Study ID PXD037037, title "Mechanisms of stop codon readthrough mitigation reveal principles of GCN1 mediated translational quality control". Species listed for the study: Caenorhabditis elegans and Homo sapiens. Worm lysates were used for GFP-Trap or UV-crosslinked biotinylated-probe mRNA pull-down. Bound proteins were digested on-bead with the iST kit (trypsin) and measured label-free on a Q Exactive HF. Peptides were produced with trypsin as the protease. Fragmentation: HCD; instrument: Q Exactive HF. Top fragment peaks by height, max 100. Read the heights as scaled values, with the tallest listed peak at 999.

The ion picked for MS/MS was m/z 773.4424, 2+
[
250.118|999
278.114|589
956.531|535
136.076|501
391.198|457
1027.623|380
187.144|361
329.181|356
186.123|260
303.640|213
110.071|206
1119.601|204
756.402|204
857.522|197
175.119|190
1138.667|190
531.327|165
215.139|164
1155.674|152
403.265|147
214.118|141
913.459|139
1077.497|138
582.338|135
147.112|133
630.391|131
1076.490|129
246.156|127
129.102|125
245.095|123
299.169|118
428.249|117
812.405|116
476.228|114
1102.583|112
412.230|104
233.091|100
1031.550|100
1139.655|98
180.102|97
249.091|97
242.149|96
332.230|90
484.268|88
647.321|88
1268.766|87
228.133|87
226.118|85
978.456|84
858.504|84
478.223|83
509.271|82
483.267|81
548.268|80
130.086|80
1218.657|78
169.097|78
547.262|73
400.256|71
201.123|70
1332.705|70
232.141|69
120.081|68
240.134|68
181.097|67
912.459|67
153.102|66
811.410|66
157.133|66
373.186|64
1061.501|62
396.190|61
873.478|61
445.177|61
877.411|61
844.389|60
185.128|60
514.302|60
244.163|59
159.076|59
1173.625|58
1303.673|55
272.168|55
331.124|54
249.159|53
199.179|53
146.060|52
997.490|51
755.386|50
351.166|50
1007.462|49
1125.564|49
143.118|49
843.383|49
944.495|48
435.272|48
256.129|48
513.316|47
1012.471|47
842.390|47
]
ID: NYIQGINLVQAK[Carbamidomethyl]K
Confidence in the match: 0.90
Mods: carbamidomethylation on K12
Explained intensity: 37%
Bonds covered: 9 of 12
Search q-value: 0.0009
Source protein: Large ribosomal subunit protein bL12m (MRPL12, P52815)
Measured neutral mass: 1544.870 Da
Order not fixed by the main ion series: N1-Y2, G5-I6, N7-L8
Labelled peaks: {"129.102": "y1-H2O+", "130.086": "y1-NH3+", "136.076": "Imm-Y", "147.112": "y1+", "250.118": "a2+", "278.114": "b2+", "299.169": "int IQG", "332.230": "y2+", "373.186": "b3-H2O+", "391.198": "b3+", "403.265": "y3+", "513.316": "y4-H2O+", "514.302": "y4-NH3+", "531.327": "y4+", "630.391": "y5+", "857.522": "y7+", "1027.623": "y9+", "1138.667": "y10-NH3+", "1155.674": "y10+", "1268.766": "y11+"}